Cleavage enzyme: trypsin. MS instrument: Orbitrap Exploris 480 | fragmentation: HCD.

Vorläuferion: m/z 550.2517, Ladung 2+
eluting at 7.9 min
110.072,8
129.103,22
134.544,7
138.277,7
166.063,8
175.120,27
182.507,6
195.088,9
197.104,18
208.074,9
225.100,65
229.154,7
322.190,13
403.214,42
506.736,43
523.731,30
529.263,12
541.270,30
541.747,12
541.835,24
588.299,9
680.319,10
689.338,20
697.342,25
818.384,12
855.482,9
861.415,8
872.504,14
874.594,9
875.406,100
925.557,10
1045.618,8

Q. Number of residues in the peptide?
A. Its length is 9 residues.

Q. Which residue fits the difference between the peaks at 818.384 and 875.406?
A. Here the gap is 57.022, a match for glycine (G) with its residue mass of 57.021.

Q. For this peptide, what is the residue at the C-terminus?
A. That is arginine (R).

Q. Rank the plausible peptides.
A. SHGETHEFR
Posterior probability: 0.99

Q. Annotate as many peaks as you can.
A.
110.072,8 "immonium H"
129.103,22 "?"
134.544,7 "?"
138.277,7 "?"
166.063,8 "?"
175.120,27 "y1"
182.507,6 "?"
195.088,9 "int HG"
197.104,18 "a2"
208.074,9 "?"
225.100,65 "b2"
229.154,7 "?"
322.190,13 "y2"
403.214,42 "?"
506.736,43 "y8++"
523.731,30 "?"
529.263,12 "?"
541.270,30 "?"
541.747,12 "?"
541.835,24 "?"
588.299,9 "?"
680.319,10 "?"
689.338,20 "y5"
697.342,25 "?"
818.384,12 "y6"
855.482,9 "?"
861.415,8 "?"
872.504,14 "?"
874.594,9 "?"
875.406,100 "y7"
925.557,10 "?"
1045.618,8 "?"

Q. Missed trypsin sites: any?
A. Zero missed sites.

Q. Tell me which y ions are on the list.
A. y1, y2, y5, y6, y7 and y8.

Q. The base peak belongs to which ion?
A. The ion y7 gives the peak at m/z 875.406; it corresponds to the last 7 residues (GETHEFR), charge 1+.